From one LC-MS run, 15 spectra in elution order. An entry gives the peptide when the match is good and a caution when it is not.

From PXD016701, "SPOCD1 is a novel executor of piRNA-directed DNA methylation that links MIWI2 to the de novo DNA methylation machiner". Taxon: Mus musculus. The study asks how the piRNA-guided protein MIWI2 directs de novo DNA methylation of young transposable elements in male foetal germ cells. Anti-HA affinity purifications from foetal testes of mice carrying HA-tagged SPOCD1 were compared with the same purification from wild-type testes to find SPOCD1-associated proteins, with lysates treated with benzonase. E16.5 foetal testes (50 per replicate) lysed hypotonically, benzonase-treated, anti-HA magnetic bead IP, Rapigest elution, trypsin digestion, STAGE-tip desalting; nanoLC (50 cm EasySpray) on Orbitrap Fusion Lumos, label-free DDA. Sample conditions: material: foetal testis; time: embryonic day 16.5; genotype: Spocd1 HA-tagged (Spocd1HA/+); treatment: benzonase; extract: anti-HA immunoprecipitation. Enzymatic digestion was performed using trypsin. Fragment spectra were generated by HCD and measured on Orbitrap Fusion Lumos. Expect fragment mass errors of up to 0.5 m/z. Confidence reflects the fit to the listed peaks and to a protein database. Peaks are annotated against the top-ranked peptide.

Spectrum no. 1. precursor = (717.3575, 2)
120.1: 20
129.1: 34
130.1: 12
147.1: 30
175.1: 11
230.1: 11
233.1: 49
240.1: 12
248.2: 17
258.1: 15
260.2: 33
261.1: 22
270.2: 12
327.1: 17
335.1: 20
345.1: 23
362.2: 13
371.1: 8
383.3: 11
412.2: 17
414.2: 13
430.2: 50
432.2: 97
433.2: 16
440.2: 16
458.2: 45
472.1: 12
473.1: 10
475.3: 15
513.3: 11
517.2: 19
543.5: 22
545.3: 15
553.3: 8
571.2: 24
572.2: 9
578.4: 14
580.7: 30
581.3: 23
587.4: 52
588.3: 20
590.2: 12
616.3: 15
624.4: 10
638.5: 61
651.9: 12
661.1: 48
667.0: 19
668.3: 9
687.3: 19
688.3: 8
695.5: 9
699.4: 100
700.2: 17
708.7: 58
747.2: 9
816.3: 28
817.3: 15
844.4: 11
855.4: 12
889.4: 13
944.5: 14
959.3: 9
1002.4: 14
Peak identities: 147.1: y_1 +K, 248.2: y_2 +T, 335.1: y_3 +S, 432.2: y_4 +P, 545.3: y_5 +L, 616.3: y_6 +A, 687.3: y_7 +A, 816.3: y_8 +E, 944.5: y_9 +K, 580.7: y_11(2+) +SE, 638.5: y_12(2+) +N(deam), 667.0: y_13(2+) +G, 747.2: b_7, 889.4: b_9 +AA, 1002.4: b_10 +L, 129.1: y_1-H2O, 230.1: y_2-H2O, 414.2: y_4-H2O, 472.1: b_5-H2O, 590.2: a_6, 708.7: precursor-H2O(2+), 433.2: y_4 iso1, 688.3: y_7 iso1, 817.3: y_8 iso1
Rank 1: TGN(deam)SEKEAALPSTK (prob. 0.95)

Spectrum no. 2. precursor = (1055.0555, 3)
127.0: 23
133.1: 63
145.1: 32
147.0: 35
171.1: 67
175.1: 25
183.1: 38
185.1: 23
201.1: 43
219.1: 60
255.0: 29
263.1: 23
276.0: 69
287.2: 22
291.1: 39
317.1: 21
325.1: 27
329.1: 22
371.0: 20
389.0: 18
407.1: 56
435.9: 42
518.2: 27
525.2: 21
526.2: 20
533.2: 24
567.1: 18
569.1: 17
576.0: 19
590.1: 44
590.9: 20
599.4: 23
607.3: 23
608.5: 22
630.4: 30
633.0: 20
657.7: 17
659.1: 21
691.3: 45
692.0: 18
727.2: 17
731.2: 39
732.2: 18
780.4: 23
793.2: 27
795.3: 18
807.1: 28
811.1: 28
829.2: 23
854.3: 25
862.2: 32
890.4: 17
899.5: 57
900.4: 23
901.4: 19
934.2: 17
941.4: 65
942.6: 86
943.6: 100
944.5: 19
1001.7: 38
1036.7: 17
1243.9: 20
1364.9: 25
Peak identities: 175.1: y_1 +R, 533.2: y_4 +PTC(cam), 590.1: y_5 +G, 691.3: y_6 +T, 854.3: y_7 +Y, 941.4: y_8 +S, 899.5: y_15(2+), 942.6: y_16(2+) +S, 829.2: y_21(3+), 1001.7: y_27(3+), 276.0: b_2 +C(cam)D, 607.3: b_6, 793.2: b_8 +AD, 317.1: y_2-H2O, 890.4: y_15-H2O(2+), 133.1: a_1, 435.9: b_3 or y_3
Rank 1: C(cam)DC(cam)GGGADC(cam)DPISGQC(cam)HC(cam)VDSYTGPTC(cam)R picked at isotope +1 (prob. 0.90)

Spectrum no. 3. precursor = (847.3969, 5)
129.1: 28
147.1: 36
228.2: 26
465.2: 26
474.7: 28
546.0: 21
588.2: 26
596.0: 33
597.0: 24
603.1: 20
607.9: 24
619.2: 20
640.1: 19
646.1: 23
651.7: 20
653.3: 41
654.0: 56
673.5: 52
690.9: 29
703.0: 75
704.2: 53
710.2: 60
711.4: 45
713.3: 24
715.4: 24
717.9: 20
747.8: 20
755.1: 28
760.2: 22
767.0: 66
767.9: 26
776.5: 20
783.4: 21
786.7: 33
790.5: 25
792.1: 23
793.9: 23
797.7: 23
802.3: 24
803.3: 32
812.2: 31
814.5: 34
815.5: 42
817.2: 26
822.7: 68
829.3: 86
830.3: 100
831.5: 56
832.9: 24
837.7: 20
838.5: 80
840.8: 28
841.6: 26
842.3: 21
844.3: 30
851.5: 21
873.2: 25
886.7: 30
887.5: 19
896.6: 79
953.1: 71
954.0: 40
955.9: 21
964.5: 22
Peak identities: 147.1: y_1 +K, 654.0: y_5, 465.2: b_4, 710.2: b_7 +TSG, 703.0: b_13(2+), 953.1: b_17(2+), 653.3: b_6 or b_12(2+), 767.0: y_6 or b_14(2+)
Rank 1: VDLHTSGEHSELVQEENLSPGTQTPSNDKTSM(ox)LQEYSK picked at isotope +1 (prob. 0.50); alternatively VDLHTSGEHSELVQEENLSP(ox)GTQTPSNDKTSMLQEYSK picked at isotope +1 (prob. 0.30)

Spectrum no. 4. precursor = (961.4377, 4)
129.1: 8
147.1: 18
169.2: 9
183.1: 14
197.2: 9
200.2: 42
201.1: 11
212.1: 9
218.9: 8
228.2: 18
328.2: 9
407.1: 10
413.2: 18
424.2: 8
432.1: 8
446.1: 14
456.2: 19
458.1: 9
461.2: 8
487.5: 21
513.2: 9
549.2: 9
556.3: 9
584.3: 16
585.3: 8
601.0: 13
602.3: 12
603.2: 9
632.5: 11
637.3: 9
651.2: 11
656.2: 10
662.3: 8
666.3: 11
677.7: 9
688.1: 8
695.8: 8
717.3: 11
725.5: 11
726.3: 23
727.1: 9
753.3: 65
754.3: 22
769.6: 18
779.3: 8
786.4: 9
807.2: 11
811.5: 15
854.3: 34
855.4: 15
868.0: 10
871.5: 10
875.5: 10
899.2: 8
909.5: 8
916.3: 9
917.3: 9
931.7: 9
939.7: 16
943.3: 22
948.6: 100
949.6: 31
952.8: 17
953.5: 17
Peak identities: 147.1: y_1 +K, 413.2: y_3 +HE, 656.2: y_5 +QD, 753.3: y_6 +P, 854.3: y_7 +T, 953.5: y_8 +V, 769.6: y_14(2+), 871.5: y_16(2+) +GF, 948.6: y_18(2+) +PG, 228.2: b_2 +QV, 424.2: b_4 +PV, 129.1: y_1-H2O, 666.3: b_6-NH3, 200.2: a_2, 754.3: y_6 iso1, 855.4: y_7 iso1
Rank 1: QVPVMQGAGM(ox)QGASMQGGSQPGGFSPGQSQVTPQDHEK picked at isotope +1 (prob. 0.50); alternatively QVPVMQGAGMQGASM(ox)QGGSQPGGFSPGQSQVTPQDHEK picked at isotope +1 (prob. 0.30)

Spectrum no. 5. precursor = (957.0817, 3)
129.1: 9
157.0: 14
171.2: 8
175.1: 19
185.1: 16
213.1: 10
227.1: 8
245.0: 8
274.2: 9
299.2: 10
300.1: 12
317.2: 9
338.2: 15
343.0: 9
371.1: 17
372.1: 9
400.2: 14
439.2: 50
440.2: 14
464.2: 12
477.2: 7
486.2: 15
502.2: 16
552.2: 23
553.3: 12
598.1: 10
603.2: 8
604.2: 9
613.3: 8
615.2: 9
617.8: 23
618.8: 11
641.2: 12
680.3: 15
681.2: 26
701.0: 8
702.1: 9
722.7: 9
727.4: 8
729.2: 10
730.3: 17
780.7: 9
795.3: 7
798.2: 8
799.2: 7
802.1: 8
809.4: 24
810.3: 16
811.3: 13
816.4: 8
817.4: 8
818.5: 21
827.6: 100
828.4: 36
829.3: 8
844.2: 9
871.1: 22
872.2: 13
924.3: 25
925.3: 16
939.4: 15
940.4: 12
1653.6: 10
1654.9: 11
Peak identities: 175.1: y_1 +R, 338.2: y_2 +Y, 439.2: y_3 +T, 552.2: y_4 +L, 680.3: y_5 +Q, 809.4: y_6 +E, 924.3: y_7 +D, 1653.6: y_14, 827.6: y_14(2+), 871.1: y_15(2+) +S, 171.2: b_2 +VA, 299.2: b_3 +Q, 400.2: b_4 +T, 729.2: b_16(2+), 157.0: y_1-H2O, 818.5: y_14-H2O(2+), 681.2: b_7-H2O, 440.2: y_3 iso1, 810.3: y_6 iso1, 925.3: y_7 iso1
Rank 1: VAQTPDSSDGGLSPSGEDEDDEQLTYR picked at isotope +1 (prob. 0.90)

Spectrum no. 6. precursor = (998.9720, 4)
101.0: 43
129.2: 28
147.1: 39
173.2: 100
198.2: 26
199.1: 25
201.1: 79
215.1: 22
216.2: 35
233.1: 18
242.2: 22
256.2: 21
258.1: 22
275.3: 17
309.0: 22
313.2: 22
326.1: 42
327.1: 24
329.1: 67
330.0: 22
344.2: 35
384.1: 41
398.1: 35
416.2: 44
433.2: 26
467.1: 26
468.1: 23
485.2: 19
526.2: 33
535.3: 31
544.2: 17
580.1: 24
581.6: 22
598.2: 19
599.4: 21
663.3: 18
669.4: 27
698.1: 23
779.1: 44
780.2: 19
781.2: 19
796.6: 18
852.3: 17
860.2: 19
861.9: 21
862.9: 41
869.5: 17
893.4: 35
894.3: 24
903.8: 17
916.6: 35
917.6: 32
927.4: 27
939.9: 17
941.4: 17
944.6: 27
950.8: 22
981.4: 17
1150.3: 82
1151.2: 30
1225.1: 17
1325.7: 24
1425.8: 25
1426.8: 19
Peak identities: 147.1: y_1 +K, 535.3: y_4 +MEQ, 663.3: y_5 +K, 893.4: y_7 +TE, 669.4: y_11(2+), 779.1: y_20(3+), 1225.1: y_21(2+) +D, 860.2: y_22(3+) +E, 950.8: y_25(3+) +AEA, 201.1: b_2 +SL, 101.0: b_2(2+), 329.1: b_3 +Q, 416.2: b_4 +S, 544.2: b_5 +Q, 258.1: y_2-NH3, 398.1: b_4-H2O, 526.2: b_5-H2O, 173.2: a_2, 129.2: y_1-H2O or y_2-H2O(2+), 927.4: b_9 or y_15(2+), 894.3: y_7 iso1
Rank 1: SLQSQPGTQTLAEAEDGPPTKQVC(cam)EDSLETEKMEQK picked at isotope +3 (prob. 0.90)

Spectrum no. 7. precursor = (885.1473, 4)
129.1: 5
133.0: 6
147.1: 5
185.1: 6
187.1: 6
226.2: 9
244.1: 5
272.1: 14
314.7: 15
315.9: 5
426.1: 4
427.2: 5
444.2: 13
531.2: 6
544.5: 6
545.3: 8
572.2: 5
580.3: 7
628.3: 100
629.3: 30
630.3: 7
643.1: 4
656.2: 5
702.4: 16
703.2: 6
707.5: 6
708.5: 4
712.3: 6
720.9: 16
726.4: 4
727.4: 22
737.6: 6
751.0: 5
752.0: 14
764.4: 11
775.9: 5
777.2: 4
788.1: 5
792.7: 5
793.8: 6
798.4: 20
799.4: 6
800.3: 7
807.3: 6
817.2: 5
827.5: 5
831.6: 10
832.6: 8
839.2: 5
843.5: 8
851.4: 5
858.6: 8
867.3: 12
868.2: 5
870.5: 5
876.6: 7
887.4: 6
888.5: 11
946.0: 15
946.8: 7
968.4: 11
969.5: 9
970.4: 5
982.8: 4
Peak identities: 444.2: y_4, 531.2: y_5 +S, 628.3: y_6 +P, 314.7: y_6(2+), 727.4: y_7 +V, 798.4: y_8 +A, 752.0: b_14(2+), 888.5: b_16(2+) +C(cam)I, 946.0: b_17(2+) +D, 427.2: y_4-NH3, 702.4: b_13(2+) or b_19(3+), 629.3: y_6 iso1, 799.4: y_8 iso1
Rank 1: GDC(cam)KGREDAVAEDVC(cam)IDLTC(cam)DSGSQAVPSPATR picked at isotope +1 (prob. 0.90)

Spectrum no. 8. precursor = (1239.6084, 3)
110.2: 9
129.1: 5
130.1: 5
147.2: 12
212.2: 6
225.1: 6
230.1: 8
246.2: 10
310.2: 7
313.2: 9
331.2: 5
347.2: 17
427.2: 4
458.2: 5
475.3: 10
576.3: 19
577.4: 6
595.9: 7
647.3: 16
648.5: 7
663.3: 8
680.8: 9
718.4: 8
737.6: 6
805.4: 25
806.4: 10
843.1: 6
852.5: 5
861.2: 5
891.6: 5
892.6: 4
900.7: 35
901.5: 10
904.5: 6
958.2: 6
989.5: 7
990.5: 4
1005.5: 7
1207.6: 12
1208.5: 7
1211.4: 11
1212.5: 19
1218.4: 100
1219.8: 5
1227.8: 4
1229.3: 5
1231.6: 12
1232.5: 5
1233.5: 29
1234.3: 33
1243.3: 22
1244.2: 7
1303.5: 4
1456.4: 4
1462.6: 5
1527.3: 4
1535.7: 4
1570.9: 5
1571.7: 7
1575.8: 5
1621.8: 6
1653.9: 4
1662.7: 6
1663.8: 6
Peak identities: 147.2: y_1 +K, 246.2: y_2 +V, 347.2: y_3 +T, 475.3: y_4 +Q, 576.3: y_5 +T, 647.3: y_6 +A, 718.4: y_7 +A, 805.4: y_8 +S, 904.5: y_9 +V, 1005.5: y_10 +T, 1231.6: y_12 +PE, 1462.6: y_14 +C(cam)A, 1575.8: y_15 +L, 900.7: y_17(2+) +HS, 958.2: y_18(2+) +D, 1527.3: y_29(2+), 663.3: b_5, 861.2: b_7 +PT, 989.5: b_8 +Q, 595.9: b_10(2+) +SN, 1303.5: b_11 +I, 680.8: b_12(2+) +G, 1243.3: b_22(2+), 1456.4: b_26(2+), 1535.7: b_28(2+) +SA, 1570.9: b_29(2+) +A, 129.1: y_1-H2O, 130.1: y_1-NH3, 458.2: y_4-NH3, 891.6: y_17-H2O(2+), 1653.9: y_31-H2O(2+), 1234.3: b_22-H2O(2+), 1233.5: precursor-H2O(3+), 110.2: imm(H), 577.4: y_5 iso1, 648.5: y_6 iso1, 806.4: y_8 iso1, 990.5: b_8 iso1, 1232.5: y_12 iso1
Rank 1: MLM(ox)DRPTQSNIGIQTVDHSLC(cam)APETVSAATQTVK picked at isotope +1 (prob. 0.80); alternatively M(ox)LMDRPTQSNIGIQTVDHSLC(cam)APETVSAATQTVK picked at isotope +1 (prob. 0.20)

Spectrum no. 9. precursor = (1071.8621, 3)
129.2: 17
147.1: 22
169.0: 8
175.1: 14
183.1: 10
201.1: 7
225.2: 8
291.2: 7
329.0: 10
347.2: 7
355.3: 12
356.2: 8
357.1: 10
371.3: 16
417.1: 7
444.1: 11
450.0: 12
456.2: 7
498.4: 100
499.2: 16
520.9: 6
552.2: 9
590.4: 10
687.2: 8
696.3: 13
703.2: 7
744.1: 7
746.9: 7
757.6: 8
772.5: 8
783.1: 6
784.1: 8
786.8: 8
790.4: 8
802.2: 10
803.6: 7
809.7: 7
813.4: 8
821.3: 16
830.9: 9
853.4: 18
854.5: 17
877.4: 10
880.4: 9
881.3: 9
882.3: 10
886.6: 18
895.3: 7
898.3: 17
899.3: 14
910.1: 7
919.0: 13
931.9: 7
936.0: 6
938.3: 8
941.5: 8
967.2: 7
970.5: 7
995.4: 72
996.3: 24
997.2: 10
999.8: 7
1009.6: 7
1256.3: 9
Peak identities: 175.1: y_1 +R, 347.2: y_3 +GD, 444.1: y_4 +P, 687.2: y_7 +GSV, 898.3: y_9 +PN, 995.4: y_10 +P, 498.4: y_10(2+), 590.4: y_12(2+) +LA, 886.6: y_25(3+), 910.1: y_26(3+) +A, 357.1: b_4, 703.2: b_7 +QAM(ox), 802.2: b_8 +V, 783.1: b_15(2+), 329.0: y_3-H2O, 881.3: y_9-NH3, 996.3: y_10 iso1
Rank 1: GVLSQAM(ox)VMC(cam)ASSPEKVEILAPPNGSVPGDR picked at isotope +1 (prob. 0.80); alternatively GVLSQAMVM(ox)C(cam)ASSPEKVEILAPPNGSVPGDR picked at isotope +1 (prob. 0.05)

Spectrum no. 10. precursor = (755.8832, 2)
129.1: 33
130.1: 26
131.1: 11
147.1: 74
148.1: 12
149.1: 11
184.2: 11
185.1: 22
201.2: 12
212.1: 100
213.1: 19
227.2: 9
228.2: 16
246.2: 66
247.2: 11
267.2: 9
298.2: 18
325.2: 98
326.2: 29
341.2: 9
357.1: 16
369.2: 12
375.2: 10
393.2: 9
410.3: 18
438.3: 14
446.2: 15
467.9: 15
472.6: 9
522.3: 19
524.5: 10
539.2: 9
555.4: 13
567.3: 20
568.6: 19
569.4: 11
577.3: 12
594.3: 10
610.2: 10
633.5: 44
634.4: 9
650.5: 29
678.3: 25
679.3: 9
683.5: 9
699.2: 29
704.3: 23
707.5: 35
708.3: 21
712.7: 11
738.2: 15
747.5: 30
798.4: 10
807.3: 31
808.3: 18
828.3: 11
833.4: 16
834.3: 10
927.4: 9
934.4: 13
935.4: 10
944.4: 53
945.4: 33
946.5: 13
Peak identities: 147.1: y_1 +K, 246.2: y_2 +V, 375.2: y_3 +E, 446.2: y_4 +A, 577.3: y_5 +M, 678.3: y_6 +T, 807.3: y_7 +E, 944.4: y_8 +H, 650.5: y_11(2+) +LLE, 707.5: y_12(2+) +N, 212.1: b_2 +PN, 325.2: b_3 +L, 438.3: b_4 +L, 567.3: b_5 +E, 704.3: b_6 +H, 833.4: b_7 +E, 934.4: b_8 +T, 633.5: b_11(2+) +MAE, 129.1: y_1-H2O, 228.2: y_2-H2O, 927.4: y_8-NH3, 184.2: a_2, 410.3: a_4, 539.2: a_5, 679.3: y_6 iso1, 808.3: y_7 iso1, 834.3: b_7 iso1, 935.4: b_8 iso1, 945.4: y_8 iso1
Rank 1: PNLLEHETMAEVK (prob. 0.99)

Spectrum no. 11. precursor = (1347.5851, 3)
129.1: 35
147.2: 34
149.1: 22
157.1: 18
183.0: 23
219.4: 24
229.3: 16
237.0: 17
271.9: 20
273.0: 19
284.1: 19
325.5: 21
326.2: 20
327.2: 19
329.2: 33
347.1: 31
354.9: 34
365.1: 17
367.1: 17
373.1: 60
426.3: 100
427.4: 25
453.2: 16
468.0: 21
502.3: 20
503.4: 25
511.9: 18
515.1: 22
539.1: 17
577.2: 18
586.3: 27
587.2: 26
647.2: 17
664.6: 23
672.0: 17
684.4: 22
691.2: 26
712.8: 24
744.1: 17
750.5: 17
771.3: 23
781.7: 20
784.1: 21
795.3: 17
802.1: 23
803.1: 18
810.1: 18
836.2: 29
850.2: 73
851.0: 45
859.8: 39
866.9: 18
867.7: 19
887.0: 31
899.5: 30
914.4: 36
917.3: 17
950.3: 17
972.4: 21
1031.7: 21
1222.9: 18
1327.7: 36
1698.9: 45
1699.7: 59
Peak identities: 329.2: y_3 +PGR, 426.3: y_4 +P, 586.3: y_5 +C(cam), 972.4: y_8 +LC(cam)L, 1698.9: y_15, 850.2: y_15(2+), 899.5: y_16(2+) +V, 647.2: b_6, 712.8: b_13(2+), 914.4: b_16(2+) +QC(cam)N, 157.1: y_1-H2O, 427.4: y_4 iso1
Rank 1: GC(cam)KPGFFGDGC(cam)LQQC(cam)NC(cam)PTGVPC(cam)DPISGLC(cam)LC(cam)PPGR picked at isotope +2 (prob. 0.85)

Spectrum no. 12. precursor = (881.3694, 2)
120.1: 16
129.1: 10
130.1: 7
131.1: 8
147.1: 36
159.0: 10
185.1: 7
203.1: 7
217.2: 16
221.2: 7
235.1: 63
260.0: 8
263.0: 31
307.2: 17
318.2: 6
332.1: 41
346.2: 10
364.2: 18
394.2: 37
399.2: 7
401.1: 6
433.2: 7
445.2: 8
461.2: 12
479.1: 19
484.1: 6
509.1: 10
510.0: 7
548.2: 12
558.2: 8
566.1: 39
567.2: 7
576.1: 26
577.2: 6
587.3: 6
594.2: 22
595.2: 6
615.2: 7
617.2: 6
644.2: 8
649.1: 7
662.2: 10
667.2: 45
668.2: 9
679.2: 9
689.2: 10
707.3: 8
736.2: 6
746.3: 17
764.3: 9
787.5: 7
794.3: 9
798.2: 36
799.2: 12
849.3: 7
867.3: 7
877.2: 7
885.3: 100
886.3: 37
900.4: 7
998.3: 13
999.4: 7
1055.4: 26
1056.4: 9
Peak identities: 147.1: y_1 +K, 307.2: y_2 +C(cam), 394.2: y_3 +S, 509.1: y_4 +D, 566.1: y_5 +G, 667.2: y_6 +T, 798.2: y_7 +M, 885.3: y_8 +S, 998.3: y_9 +L, 1055.4: y_10 +G, 263.0: b_2 +N(deam)F, 364.2: b_3 +T, 479.1: b_4 +D, 594.2: b_5 +D, 707.3: b_6 +L, 764.3: b_7 +G, 877.2: b_8 +L, 129.1: y_1-H2O, 548.2: y_5-H2O, 649.1: y_6-H2O, 867.3: y_8-H2O, 346.2: b_3-H2O, 461.2: b_4-H2O, 576.1: b_5-H2O, 689.2: b_6-H2O, 746.3: b_7-H2O, 235.1: a_2, 679.2: a_6, 736.2: a_7, 120.1: imm(F), 567.2: y_5 iso1, 595.2: b_5 iso1, 668.2: y_6 iso1, 799.2: y_7 iso1, 886.3: y_8 iso1, 999.4: y_9 iso1, 1056.4: y_10 iso1
Rank 1: N(deam)FTDDLGLSMTGDSC(cam)K (prob. 0.99)

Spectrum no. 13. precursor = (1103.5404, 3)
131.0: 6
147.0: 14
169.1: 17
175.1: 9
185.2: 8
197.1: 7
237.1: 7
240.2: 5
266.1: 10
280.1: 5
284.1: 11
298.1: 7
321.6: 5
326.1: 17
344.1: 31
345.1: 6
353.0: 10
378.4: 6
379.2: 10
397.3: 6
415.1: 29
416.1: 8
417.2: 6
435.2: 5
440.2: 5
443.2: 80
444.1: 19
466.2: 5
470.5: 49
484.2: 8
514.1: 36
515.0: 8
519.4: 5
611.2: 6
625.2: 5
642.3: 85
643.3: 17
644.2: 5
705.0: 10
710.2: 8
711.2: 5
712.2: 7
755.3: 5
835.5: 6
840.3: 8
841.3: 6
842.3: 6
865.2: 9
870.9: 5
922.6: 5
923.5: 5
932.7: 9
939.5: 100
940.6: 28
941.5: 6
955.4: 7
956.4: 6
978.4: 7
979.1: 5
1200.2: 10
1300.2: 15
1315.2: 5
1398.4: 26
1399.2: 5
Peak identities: 175.1: y_1 +R, 642.3: y_6, 321.6: y_6(2+), 755.3: y_7 +L, 378.4: y_7(2+), 939.5: y_9 +PS, 470.5: y_9(2+), 705.0: y_14(2+), 835.5: y_17(2+) +SSS, 870.9: y_18(2+) +A, 978.4: y_21(2+) +GSA, 1200.2: y_26(2+), 1300.2: y_28(2+) +SL, 1398.4: y_30(2+) +PV, 932.7: y_30(3+), 344.1: b_3 +C(pyrocam)SL, 443.2: b_4 +V, 514.1: b_5 +A, 611.2: b_6 +P, 710.2: b_7 +V, 625.2: y_6-NH3, 326.1: b_3-H2O, 415.1: a_4, 444.1: b_4 iso1, 515.0: b_5 iso1, 643.3: y_6 iso1, 711.2: b_7 iso1, 940.6: y_9 iso1
Rank 1: C(pyrocam)SLVAPVSLSGPSDGSAASSSPDASVPSLPGANKR (prob. 0.70)

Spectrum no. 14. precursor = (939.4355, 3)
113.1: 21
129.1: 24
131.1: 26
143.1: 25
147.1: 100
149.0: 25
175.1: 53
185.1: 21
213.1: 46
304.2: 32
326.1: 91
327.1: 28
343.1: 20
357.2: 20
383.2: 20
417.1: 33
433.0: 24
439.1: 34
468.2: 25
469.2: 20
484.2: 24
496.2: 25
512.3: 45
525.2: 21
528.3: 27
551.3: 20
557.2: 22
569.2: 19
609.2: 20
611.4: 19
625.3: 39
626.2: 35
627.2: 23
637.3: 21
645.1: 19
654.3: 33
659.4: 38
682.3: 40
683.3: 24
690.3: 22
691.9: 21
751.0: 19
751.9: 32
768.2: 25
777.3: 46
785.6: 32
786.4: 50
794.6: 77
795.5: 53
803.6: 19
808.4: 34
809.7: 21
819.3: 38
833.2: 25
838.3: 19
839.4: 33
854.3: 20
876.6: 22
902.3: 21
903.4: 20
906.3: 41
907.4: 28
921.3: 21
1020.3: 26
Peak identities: 175.1: y_1 +R, 304.2: y_2 +E, 417.1: y_3 +I, 659.4: y_5 +NQ, 819.3: y_6 +C(cam), 906.3: y_7 +S, 1020.3: y_8 +N, 794.6: y_13(2+), 383.2: b_4, 496.2: b_5 +L, 682.3: b_6 +W, 777.3: b_14(2+), 528.3: y_4-NH3, 143.1: a_2, 468.2: a_5, 907.4: y_7 iso1
Rank 1: GLPDLWIC(cam)ASNPNNLENSC(cam)NQIER picked at isotope +2 (prob. 0.80); alternatively GLPDLWIC(cam)ASNPNN(deam)LENSC(cam)NQIER picked at isotope +1 (prob. 0.05); alternatively GLPDLWIC(cam)ASN(deam)PNNLENSC(cam)NQIER picked at isotope +1 (prob. 0.05)

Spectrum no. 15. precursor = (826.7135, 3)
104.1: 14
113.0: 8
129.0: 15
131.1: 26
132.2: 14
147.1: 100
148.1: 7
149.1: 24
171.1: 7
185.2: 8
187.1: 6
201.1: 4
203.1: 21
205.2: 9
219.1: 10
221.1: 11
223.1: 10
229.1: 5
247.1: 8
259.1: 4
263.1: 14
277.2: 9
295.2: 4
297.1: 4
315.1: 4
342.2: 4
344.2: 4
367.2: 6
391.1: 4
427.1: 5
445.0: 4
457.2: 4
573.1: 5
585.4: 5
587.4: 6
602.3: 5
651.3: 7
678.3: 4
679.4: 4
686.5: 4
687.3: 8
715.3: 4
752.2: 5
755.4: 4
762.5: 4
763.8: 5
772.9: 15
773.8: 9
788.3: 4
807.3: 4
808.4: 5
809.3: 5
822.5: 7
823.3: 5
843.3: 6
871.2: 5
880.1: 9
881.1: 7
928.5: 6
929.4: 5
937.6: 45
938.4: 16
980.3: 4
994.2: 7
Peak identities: 263.1: y_2 +MI, 315.1: b_3 +DKA, 687.3: b_6 +KED, 651.3: b_12(2+), 715.3: b_14(2+) +AG, 772.9: b_15(2+) +D, 822.5: b_16(2+) +V, 880.1: b_17(2+) +D, 937.6: b_18(2+) +D, 994.2: b_19(2+) +L, 104.1: imm(M)
Rank 1: DKAKEDTTGPEEAGDVDDLLDMI picked at isotope +1 (prob. 0.99)